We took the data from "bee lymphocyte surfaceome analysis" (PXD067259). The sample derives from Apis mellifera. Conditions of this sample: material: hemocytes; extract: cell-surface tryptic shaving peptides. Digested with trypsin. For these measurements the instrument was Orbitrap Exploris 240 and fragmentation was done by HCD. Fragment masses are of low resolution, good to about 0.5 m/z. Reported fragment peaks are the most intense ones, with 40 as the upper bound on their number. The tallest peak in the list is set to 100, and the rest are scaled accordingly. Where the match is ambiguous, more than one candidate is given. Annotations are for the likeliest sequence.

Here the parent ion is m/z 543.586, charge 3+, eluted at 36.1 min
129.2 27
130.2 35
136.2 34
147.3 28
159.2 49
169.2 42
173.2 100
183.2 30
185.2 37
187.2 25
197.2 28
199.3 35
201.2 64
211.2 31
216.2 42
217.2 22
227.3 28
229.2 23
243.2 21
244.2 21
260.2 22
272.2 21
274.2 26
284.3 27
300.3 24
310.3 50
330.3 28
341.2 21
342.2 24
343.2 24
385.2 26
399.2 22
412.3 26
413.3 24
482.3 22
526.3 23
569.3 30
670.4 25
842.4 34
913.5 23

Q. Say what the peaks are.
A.
- 147.3: y1 +K
- 310.3: y2 +Y
- 482.3: y4 +GD
- 569.3: y5 +S
- 670.4: y6 +T
- 842.4: y8 +GD
- 913.5: y9 +A
- 201.2: b2 +SL
- 330.3: b3 +E
- 129.2: y1-H2O
- 183.2: b2-H2O
- 399.2: b4-H2O
- 173.2: a2
- 136.2: immonium Y
- 159.2: immonium W

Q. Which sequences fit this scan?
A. SLESWIAGDTSGDYK [very strong]

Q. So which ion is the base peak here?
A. mz=173.2; ion=a2; description=the first 2 residues (SL), charge 1+, minus CO

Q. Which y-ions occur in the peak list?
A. y1, y2, y4, y5, y6, y8 and y9.